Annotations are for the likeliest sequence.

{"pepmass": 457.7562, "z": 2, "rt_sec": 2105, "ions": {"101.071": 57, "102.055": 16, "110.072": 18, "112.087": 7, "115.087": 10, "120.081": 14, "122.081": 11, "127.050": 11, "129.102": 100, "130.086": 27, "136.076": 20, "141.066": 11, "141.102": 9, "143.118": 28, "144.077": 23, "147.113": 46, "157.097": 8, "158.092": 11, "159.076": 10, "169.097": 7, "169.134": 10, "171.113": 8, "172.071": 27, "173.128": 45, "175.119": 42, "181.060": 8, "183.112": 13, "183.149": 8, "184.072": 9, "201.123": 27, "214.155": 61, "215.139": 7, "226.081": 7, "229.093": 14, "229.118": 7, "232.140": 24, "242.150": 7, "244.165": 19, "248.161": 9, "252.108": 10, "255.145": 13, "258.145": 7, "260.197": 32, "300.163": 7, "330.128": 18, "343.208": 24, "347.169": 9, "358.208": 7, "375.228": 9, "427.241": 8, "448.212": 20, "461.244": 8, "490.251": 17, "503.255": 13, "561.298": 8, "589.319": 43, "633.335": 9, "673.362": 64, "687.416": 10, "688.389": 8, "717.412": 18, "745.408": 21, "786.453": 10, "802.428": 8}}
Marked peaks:
101.071  a1
102.055  imm. E
112.087  imm. R-NH3
158.092  y1-NH3
175.119  y1
214.155  a2
242.150  b2
300.163  y5-NH3^2
503.255  y4
673.362  y6
786.453  y7
Top hit: [Carbamidomethyl]-ALGLAQER [75%]
Measured neutral mass: 913.498 Da

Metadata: The analysed material came from Chlorella vulgaris. Experimental condition: material: whole cells; treatment: spark discharge; extract: pellet; time: directly processed. Digestion of the proteins employed trypsin. Instrument = Q Exactive; fragmentation = HCD.